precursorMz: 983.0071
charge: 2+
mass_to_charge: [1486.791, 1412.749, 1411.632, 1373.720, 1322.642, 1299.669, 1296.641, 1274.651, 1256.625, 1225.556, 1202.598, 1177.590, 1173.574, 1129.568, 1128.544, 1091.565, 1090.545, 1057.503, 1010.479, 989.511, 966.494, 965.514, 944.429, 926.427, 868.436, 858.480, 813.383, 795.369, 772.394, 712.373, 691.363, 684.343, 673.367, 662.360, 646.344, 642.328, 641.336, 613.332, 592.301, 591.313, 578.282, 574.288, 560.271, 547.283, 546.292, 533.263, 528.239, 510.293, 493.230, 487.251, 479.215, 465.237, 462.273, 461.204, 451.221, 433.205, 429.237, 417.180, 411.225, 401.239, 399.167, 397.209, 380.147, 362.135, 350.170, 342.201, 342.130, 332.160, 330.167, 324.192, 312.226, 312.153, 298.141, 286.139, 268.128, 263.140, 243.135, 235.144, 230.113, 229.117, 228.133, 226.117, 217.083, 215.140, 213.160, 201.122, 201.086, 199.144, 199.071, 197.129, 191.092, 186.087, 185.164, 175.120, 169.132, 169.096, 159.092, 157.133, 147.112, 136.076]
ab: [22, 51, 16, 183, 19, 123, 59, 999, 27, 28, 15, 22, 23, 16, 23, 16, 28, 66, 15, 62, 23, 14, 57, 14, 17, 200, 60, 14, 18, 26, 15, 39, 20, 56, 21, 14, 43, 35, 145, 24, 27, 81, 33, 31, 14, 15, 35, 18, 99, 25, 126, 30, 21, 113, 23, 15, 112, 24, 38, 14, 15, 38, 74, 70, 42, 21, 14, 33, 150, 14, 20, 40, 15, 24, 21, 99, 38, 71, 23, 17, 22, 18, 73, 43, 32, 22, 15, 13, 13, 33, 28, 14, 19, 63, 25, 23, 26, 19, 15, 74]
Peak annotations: y1 +K 147.112, y4 +MLA 462.273, y5 +E 591.313, y6 +A 662.360, y8 +PV 858.480, y9 +M 989.511, y10 +T 1090.545, y11 +S 1177.590, y12 +P 1274.651, y13 +V 1373.720, y14 +I 1486.791, b2 +VY 263.140, b3 +S 350.170, b4 +E 479.215, b5 +I 592.301, b6 +V 691.363, y2-NH3 201.122, y12-H2O 1256.625, b3-H2O 332.160, b4-H2O 461.204, b5-H2O 574.288, b6-H2O 673.367, a2 235.144, internal VP-CO 169.132, internal IV-CO 185.164, internal VP 197.129, internal SE-H2O 199.071, internal AE 201.086, internal IV 213.160, internal EI-CO 215.140, internal SE 217.083, internal EI 243.135, internal PST-H2O 268.128, internal PST 286.139, internal SEI-H2O 312.153, internal EIV-H2O 324.192, internal SEI 330.167, internal EIV 342.201, internal PVAE 397.209, internal PSTM 417.180, internal YSEI 493.230, imm Y 136.076
Peptide: VYSEIVPSTMPVAEMLAK (0.99)
PTMs: none; Chemical formula: C88H145N19O27S2; Calculated monoisotopic mass: 1963.9999 Da; Mass error: -0.1 ppm; Matched intensity: 65%; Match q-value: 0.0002; Protein match: GMP synthase [glutamine-hydrolyzing] (guaA, A0ABY3Z181); Position in protein: 35-52; Taxon: Streptomyces rimosus; Measured neutral mass: 1964.000 Da; Residues the ladder does not order: V1-Y2, P11-V12, M15-A17

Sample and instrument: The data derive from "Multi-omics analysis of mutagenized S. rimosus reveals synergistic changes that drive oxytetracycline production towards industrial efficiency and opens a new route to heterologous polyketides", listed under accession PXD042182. Sample source (organism): Streptomyces rimosus subsp. rimosus. The sample: material: cells. The proteins underwent trypsin digestion. Instrument = Q Exactive HF. The peak lists were processed by MaxQuant, which moves fragments of known charge to their 1+ m/z.